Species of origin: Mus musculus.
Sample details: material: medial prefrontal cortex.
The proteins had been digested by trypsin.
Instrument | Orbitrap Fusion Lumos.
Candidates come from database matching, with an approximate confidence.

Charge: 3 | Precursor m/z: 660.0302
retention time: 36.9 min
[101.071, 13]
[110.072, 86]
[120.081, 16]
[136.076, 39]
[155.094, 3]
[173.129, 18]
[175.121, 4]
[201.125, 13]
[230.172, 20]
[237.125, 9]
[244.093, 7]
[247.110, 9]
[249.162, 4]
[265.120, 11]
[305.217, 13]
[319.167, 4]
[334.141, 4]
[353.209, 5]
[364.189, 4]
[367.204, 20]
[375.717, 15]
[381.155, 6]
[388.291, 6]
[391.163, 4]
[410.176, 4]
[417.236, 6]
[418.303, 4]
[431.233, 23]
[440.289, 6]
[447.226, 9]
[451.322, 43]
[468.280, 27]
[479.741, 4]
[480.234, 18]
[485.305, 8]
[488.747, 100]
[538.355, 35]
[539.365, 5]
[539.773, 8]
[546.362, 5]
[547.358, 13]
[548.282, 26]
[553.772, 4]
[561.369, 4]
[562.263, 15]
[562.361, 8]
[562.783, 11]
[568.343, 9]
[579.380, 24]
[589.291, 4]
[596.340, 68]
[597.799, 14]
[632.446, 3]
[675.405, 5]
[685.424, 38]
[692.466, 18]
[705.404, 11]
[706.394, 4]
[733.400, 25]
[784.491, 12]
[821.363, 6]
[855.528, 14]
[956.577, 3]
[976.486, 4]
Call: [+304.2071]-YQHQDFAVFSK[+304.2071] (confident)
Modified residues: a TMTpro tag on the N-terminus and a TMTpro tag on K11; Chemical formula: C80[13C]14H138N18[15N]4O24; Theoretical neutral mass: 1977.0605 Da; Precursor error: +4.2 ppm; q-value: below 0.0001; From protein: Quinone oxidoreductase-like protein 2 (Cryzl2, Q3UNZ8); Residues: 292-302; Species: Mus musculus; Residues whose order the peaks leave open: none
Annotated peaks: imm. Q (101.07), imm. H (110.07), imm. F (120.08), imm. Y (136.08), int. QD (244.09), cleaved tag (305.22), int. DFA (334.14), b_3²⁺ (367.20), int. HQD (381.16), int. QDF (391.16), b_4²⁺ (431.23), a_1 (440.29), y_1 (451.32), b_1 (468.28), b_5-H2O²⁺ (479.74), b_5-NH3²⁺ (480.23), b_5²⁺ (488.75), y_2 (538.36), b_6-NH3²⁺ (553.77), a_2 (568.34), b_7-NH3²⁺ (589.29), b_2 (596.34), b_7²⁺ (597.80), y_3 (685.42), a_3 (705.40), b_3 (733.40), y_4 (784.49), y_5 (855.53), b_5 (976.49)